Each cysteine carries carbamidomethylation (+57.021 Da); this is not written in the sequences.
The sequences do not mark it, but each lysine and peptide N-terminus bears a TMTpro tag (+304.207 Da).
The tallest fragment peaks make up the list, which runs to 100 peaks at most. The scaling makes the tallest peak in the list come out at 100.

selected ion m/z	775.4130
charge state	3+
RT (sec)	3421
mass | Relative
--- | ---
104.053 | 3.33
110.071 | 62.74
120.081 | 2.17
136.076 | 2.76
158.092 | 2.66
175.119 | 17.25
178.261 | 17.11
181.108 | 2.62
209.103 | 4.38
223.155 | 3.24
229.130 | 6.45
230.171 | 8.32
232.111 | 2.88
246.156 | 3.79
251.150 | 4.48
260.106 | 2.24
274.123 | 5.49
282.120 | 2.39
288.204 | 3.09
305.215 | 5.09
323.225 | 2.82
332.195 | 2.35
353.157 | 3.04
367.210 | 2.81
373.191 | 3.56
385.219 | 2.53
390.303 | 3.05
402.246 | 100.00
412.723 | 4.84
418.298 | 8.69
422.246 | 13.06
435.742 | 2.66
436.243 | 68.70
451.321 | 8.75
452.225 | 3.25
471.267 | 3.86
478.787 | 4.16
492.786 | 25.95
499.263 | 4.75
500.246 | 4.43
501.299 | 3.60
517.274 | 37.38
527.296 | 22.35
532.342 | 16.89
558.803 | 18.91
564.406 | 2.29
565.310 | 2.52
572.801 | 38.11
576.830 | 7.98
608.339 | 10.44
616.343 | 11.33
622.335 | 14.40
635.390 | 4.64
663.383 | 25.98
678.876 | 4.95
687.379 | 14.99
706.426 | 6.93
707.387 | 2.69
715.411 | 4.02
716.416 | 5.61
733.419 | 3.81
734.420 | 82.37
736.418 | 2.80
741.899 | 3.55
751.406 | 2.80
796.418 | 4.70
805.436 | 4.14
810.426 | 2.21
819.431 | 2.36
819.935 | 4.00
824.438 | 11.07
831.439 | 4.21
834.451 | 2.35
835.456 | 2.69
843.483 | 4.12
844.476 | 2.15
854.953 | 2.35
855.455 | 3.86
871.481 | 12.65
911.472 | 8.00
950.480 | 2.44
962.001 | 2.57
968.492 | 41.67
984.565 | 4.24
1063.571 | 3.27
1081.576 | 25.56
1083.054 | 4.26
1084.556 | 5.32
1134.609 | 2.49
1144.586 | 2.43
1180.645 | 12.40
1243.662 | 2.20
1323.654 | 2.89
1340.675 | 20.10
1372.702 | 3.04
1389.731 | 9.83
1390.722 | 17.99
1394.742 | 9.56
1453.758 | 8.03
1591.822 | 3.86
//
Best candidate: INMAHLCVIGSHAVN[Deamidated]GVAR (prob. 0.99)
Chemical formula: C93[13C]7H167N29[15N]2O28S2
Monoisotopic mass: 2323.2214 Da
Precursor error: -1.8 ppm
Protein's organism: Mus musculus
Neutral mass: 2323.217 Da
Order not fixed by the main ion series: G16-V17
What each peak is: Imm-M (104.053), Imm-H (110.071), y1-NH3 (158.092), y1 (175.119), internal-AH-CO (181.108), internal-AH (209.103), internal-HL-CO (223.155), y2-NH3 (229.130), internal-CV-CO (232.111), y2 (246.156), internal-HL (251.150), internal-CV (260.106), internal-LC (274.123), internal-GSH (282.120), intact tag (305.215), internal-GSHA (353.157), internal-LCV (373.191), y4-NH3 (385.219), a1 (390.303), y4 (402.246), y8^2 (412.723), b1 (418.298), b5^2 (436.243), b6^2 (492.786), y5-NH3 (500.246), y5 (517.274), b2 (532.342), b7^2 (572.801), y6 (616.343), b8^2 (622.335), a3 (635.390), b3 (663.383), b9^2 (678.876), y7 (687.379), a4 (706.426), b10^2 (707.387), b4-H2O (716.416), b4 (734.420), b11-H2O^2 (741.899), b12-H2O^2 (810.426), b12^2 (819.431), b12^2 13C (819.935), y8 (824.438), y16^2 (831.439), a5 (843.483), b13^2 (854.953), b13^2 13C (855.455), b5 (871.481), y9 (911.472), y10-H2O (950.480), b15^2 (962.001), y10 (968.492), b6 (984.565), y11-H2O (1063.571), y11 (1081.576), b7 (1144.586), y12 (1180.645), b8 (1243.662), y13-NH3 (1323.654), y13 (1340.675), y14 (1453.758)

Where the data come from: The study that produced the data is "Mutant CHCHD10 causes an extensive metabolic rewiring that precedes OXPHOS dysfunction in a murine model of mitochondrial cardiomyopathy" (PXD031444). Source organism: Mus musculus. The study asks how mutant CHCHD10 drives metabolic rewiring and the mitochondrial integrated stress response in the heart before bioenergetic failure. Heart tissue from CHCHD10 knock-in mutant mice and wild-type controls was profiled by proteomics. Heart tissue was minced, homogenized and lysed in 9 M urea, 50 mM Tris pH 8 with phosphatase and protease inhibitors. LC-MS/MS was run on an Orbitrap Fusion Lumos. Recorded for this sample: material: heart. Digestion was done with trypsin. Tandem mass spectra were obtained on Orbitrap Fusion Lumos by means of HCD fragmentation.